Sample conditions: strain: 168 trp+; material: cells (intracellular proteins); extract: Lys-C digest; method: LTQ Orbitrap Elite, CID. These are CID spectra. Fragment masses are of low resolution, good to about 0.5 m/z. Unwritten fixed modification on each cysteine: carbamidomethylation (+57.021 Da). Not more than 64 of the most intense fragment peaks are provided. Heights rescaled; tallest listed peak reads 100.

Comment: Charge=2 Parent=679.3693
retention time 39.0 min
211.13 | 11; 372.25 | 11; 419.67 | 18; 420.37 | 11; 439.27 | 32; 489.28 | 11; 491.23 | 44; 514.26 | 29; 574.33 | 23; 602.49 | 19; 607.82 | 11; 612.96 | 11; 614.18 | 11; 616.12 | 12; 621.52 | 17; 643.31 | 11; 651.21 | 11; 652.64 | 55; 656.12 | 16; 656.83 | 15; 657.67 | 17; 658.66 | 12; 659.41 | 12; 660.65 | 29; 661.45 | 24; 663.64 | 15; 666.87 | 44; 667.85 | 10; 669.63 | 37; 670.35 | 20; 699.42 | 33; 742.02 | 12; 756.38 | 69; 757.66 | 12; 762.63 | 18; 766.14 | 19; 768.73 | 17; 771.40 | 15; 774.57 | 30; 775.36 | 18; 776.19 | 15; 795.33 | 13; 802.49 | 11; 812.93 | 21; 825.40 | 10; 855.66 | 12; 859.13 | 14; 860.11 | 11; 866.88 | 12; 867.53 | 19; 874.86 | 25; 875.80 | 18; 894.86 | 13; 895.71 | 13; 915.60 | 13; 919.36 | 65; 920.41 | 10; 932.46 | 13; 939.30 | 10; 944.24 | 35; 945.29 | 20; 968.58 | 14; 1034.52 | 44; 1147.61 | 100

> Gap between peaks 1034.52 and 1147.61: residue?
Delta = 113.09; match: leucine or isoleucine (L/I) (residue mass 113.08).

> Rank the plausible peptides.
PILDYGPVIENK, 99%

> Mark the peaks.
1147.61 [y_10+] | 756.38 [y_7+ or b_7+] | 919.36 [y_8+] | 1034.52 [y_9+] | 699.42 [y_6+] | 439.27 [b_4+] | 574.33 [a_5+ or y_10++] | 670.35 [prec-H2O++] | 602.49 [y_5+ or b_5+] | 968.58 [b_9+] | 372.25 [y_3-H2O+] | 211.13 [b_2+] | 920.41 [y_8+ isotope]